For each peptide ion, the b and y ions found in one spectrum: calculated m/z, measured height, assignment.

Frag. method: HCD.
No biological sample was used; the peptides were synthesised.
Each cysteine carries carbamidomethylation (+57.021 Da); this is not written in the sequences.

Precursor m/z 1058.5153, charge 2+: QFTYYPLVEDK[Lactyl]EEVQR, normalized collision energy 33
175.119; 29% <y1>
707.365; 12% <y11(2+)>
860.447; 11% <y6>
1104.517; 26% <y8>
1203.585; 17% <y9>
1413.722; 100% <y11>
1576.785; 10% <y12>

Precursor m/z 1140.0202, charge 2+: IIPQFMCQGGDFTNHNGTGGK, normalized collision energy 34
147.113; 52% <y1>
204.134; 25% <y2>
261.156; 24% <y3>
419.225; 36% <y5>
533.268; 91% <y6>
670.327; 87% <y7>
784.370; 35% <y8>
885.417; 67% <y9>
1032.486; 61% <y10>
1204.534; 100% <y12>

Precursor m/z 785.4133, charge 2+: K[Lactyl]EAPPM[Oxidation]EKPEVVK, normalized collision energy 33
147.113; 21% <y1>
246.181; 12% <y2>
330.166; 41% <b2>
345.250; 6% <y3>
401.203; 65% <b3>
488.263; 3% <y8(2+)>
498.256; 4% <b4>
536.789; 17% <y9(2+)>
571.345; 23% <y5>
585.315; 100% <y10(2+)>
613.292; 3% <b10(2+)>
620.834; 23% <y11(2+)>
699.440; 8% <y6>
828.483; 4% <y7>
999.482; 3% <b8>
1072.571; 25% <y9>
1169.623; 43% <y10>
1240.661; 13% <y11>

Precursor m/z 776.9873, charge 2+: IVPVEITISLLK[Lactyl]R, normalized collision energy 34
175.119; 18% <y1>
213.160; 11% <b2>
310.213; 4% <b3>
375.235; 7% <y2>
488.319; 10% <y3>
538.324; 2% <b5>
601.403; 11% <y4>
670.911; 10% <y11(2+)>
688.435; 54% <y5>
801.519; 37% <y6>
902.567; 100% <y7>
1015.651; 51% <y8>
1144.694; 92% <y9>
1243.762; 22% <y10>
1340.815; 58% <y11>

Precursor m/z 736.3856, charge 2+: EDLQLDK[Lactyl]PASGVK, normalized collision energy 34
147.113; 15% <y1>
245.077; 40% <b2>
246.181; 3% <y2>
303.203; 9% <y3>
358.161; 11% <b3>
390.235; 20% <y4>
461.272; 4% <y5>
486.219; 8% <b4>
558.325; 100% <y6>
599.304; 3% <b5>
714.330; 2% <b6>
758.441; 47% <y7>
873.468; 67% <y8>
986.552; 70% <y9>
1114.610; 14% <y10>
1227.694; 3% <y11>

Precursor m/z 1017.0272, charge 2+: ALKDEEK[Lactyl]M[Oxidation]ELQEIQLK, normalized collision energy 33
147.113; 68% <y1>
185.128; 26% <b2>
260.197; 100% <y2>
313.223; 13% <b3>
388.255; 92% <y3>
428.250; 85% <b4>
501.340; 95% <y4>
557.293; 38% <b5>
581.768; 20% <b9(2+)>
630.382; 65% <y5>
638.310; 9% <b10(2+)>
702.340; 36% <b11(2+)>
758.441; 57% <y6>
766.861; 25% <b12(2+)>
871.525; 52% <y7>
886.452; 69% <b7>
887.432; 18% <b14(2+)>
924.967; 39% <y14(2+)>
1000.567; 40% <y8>
1033.487; 17% <b8>
1147.603; 36% <y9>
1162.530; 45% <b9>
1275.614; 33% <b10>
1347.719; 22% <y10>
1403.672; 32% <b11>
1476.761; 20% <y11>
1532.715; 31% <b12>
1605.804; 21% <y12>
1720.831; 34% <y13>

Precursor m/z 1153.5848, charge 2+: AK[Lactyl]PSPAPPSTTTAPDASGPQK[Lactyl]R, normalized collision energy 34
175.119; 7% <y1>
272.160; 17% <b2>
456.245; 3% <b4>
624.335; 4% <b6>
657.368; 3% <y5>
744.400; 2% <y6>
793.394; 2% <y15(2+)>
815.437; 13% <y7>
841.921; 100% <y16(2+)>
925.966; 5% <y18(2+)>
1018.008; 5% <y20(2+)>
1027.517; 25% <y9>
1098.554; 7% <y10>
1199.601; 4% <y11>
1300.649; 6% <y12>
1401.697; 6% <y13>
1488.729; 5% <y14>
1585.782; 10% <y15>
1682.834; 28% <y16>
1850.924; 10% <y18>